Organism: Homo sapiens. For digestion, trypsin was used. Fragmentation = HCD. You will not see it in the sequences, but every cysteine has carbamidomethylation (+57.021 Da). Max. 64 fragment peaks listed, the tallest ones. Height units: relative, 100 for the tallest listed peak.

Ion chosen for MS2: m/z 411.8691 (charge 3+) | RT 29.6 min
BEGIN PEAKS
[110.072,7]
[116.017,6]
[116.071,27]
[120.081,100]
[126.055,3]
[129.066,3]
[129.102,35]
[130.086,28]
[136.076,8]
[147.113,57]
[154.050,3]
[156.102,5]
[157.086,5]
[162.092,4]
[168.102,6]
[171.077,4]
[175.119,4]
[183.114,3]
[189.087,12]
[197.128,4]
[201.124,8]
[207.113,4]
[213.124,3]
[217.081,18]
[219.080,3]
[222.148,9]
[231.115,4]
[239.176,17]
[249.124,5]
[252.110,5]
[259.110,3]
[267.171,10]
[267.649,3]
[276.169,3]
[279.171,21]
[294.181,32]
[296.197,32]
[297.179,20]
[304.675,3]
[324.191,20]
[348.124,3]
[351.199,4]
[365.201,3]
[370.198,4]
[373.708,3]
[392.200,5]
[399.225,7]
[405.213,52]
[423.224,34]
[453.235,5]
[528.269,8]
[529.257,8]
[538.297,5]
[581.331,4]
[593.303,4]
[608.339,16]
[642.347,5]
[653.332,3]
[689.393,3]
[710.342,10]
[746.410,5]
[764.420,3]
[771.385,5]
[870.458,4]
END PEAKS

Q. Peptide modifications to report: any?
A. No, none.

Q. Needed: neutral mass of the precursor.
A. The neutral mass is 1232.585 Da, from (m/z − 1.00728) × 3.

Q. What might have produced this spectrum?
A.
1. FSEVELHNMK (99%)

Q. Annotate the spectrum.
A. 120.08: imm. F; 147.11: y1; 129.10: y1-18; 130.09: y1-17; 529.26: y4; 110.07: imm. H; 771.39: y6; 642.35: y5; 392.20: y3; 207.11: a2; 870.46: y7